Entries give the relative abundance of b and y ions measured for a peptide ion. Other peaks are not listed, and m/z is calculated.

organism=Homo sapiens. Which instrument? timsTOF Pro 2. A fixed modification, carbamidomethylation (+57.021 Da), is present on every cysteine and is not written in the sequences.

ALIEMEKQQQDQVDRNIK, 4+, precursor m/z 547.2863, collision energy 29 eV
260.197=36 y2,
265.674=48 y4^2+,
298.213=35 b3,
374.240=25 y3,
427.255=31 b4,
436.751=36 y7^2+,
494.265=33 y8^2+,
530.341=19 y4,
536.279=27 b9^2+,
558.294=54 y9^2+,
558.296=34 b5,
622.323=29 y10^2+,
645.368=28 y5,
686.352=48 y11^2+,
687.338=52 b6,
744.436=58 y6,
750.400=48 y12^2+,
814.921=100 y13^2+,
815.433=29 b7,
872.495=39 y7,
880.441=85 y14^2+,
943.492=14 b8,
944.963=26 y15^2+,
987.522=12 y8,
1071.550=26 b9,
1115.580=49 y9,
1243.639=20 y10

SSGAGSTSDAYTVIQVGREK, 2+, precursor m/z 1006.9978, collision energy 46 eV
447.183=100 b6,
489.278=64 y4,
750.290=64 b9,
829.489=31 y7,
1378.733=9 y12,
1465.765=11 y13

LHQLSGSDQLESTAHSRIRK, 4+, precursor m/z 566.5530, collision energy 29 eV
251.150=22 b2,
330.219=37 y5^2+,
379.209=48 b3,
416.298=28 y3,
419.706=50 b8^2+,
434.267=34 y7^2+,
483.736=43 b9^2+,
484.791=31 y8^2+,
492.293=26 b4,
528.307=41 y9^2+,
579.325=24 b5,
592.828=100 y10^2+,
604.799=26 b11^2+,
636.346=22 b6,
649.370=65 y11^2+,
698.839=47 b13^2+,
713.400=33 y12^2+,
723.378=36 b7,
770.913=31 y13^2+,
838.405=39 b8,
924.453=20 b17^2+,
966.464=61 b9,
1079.548=28 b10

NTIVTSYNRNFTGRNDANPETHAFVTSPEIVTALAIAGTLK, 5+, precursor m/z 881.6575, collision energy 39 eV
260.197=37 y2,
361.245=36 y3,
393.758=32 y8^2+,
418.266=42 y4,
489.303=42 y5,
529.334=9 y11^2+,
585.876=26 y12^2+,
602.387=54 y6,
673.424=61 y7,
698.924=30 y14^2+,
786.508=100 y8,
857.545=43 y9,
869.935=27 b15^2+,
927.448=26 b16^2+,
958.593=28 y10,
1057.662=22 y11,
1068.515=11 b19^2+,
1133.036=19 b20^2+,
1170.746=31 y12,
1252.089=17 b22^2+,
1396.841=20 y14

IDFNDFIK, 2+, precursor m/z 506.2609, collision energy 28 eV
407.265=100 y3,
522.292=79 y4,
636.335=52 y5,
752.325=33 b6,
783.404=50 y6,
898.430=78 y7

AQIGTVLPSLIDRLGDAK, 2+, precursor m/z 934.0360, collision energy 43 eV
370.208=67 b4,
570.325=100 b6,
659.383=64 y6,
683.409=52 b7,
1000.579=54 y9,
1087.611=71 y10,
1184.663=58 y11,
1297.747=18 y12,
1649.922=8 b16

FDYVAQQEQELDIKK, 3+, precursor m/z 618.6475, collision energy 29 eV
263.103=38 b2,
275.208=13 y2,
373.226=48 y6^2+,
388.292=41 y3,
426.166=26 b3,
437.256=31 y7^2+,
503.319=28 y4,
525.234=69 b4,
565.806=53 y9^2+,
596.271=29 b5,
616.403=33 y5,
629.836=64 y10^2+,
665.354=85 y11^2+,
714.888=27 y12^2+,
724.330=23 b6,
745.445=28 y6,
796.420=33 y13^2+,
853.933=52 y14^2+,
854.415=10 b14^2+,
873.504=100 y7,
981.431=21 b8,
1002.547=35 y8,
1109.490=32 b9,
1130.605=16 y9,
1258.664=19 y10,
1329.701=25 y11

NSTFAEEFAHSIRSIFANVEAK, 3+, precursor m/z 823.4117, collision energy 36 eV
303.130=75 b3,
446.261=41 y4,
450.198=45 b4,
521.235=29 b5,
631.341=36 y6,
650.278=6 b6,
667.875=59 y12^2+,
736.404=36 y13^2+,
771.923=47 y14^2+,
778.409=100 y7,
779.321=14 b7,
845.457=50 y15^2+,
909.979=31 y16^2+,
926.389=19 b8,
974.500=47 y17^2+,
978.525=58 y9,
997.426=48 b9,
1010.018=91 y18^2+,
1083.553=35 y19^2+,
1126.043=41 b20^2+,
1134.076=43 y20^2+,
1134.485=24 b10,
1134.627=4 y10

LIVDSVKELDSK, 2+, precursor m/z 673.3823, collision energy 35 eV
227.175=45 b2,
234.145=51 y2,
326.244=30 b3,
349.172=27 y3,
441.271=23 b4,
462.256=44 y4,
591.298=50 y5,
627.371=18 b6,
719.393=38 y6,
818.462=33 y7,
884.509=27 b8,
905.494=38 y8,
997.593=49 b9,
1020.521=74 y9,
1112.620=39 b10,
1119.589=100 y10,
1199.652=15 b11,
1232.673=7 y11